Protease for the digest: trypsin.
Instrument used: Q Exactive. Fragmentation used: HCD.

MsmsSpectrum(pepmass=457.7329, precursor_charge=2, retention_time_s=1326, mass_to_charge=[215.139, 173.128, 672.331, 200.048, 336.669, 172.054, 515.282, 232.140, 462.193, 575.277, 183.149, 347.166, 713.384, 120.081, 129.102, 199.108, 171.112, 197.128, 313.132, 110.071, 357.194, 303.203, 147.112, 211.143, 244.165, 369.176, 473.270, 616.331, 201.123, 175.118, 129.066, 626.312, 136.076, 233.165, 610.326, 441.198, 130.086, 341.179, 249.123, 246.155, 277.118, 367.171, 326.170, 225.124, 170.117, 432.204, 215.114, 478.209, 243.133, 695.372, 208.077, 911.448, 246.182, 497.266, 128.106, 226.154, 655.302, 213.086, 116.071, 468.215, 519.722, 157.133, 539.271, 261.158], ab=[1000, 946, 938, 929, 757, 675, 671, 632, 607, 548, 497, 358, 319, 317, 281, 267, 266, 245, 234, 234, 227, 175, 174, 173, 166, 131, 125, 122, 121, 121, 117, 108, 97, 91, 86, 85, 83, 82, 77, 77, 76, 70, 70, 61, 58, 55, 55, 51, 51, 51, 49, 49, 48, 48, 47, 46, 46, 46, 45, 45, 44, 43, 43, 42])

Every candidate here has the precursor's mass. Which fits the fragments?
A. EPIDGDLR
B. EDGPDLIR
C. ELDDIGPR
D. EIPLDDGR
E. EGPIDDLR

Option D: EIPLDDGR.

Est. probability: 0.99
Assigned peaks: y(1) 175.118, y(2)-NH3 215.114, a(2) 215.139, b(2)-H2O 225.124, y(2) 232.140, b(2) 243.133, int PLD 326.170, y(6)++ 336.669, y(3) 347.166, int PLDD 441.198, y(4) 462.193, y(5) 575.277, y(6)-NH3 655.302, y(6) 672.331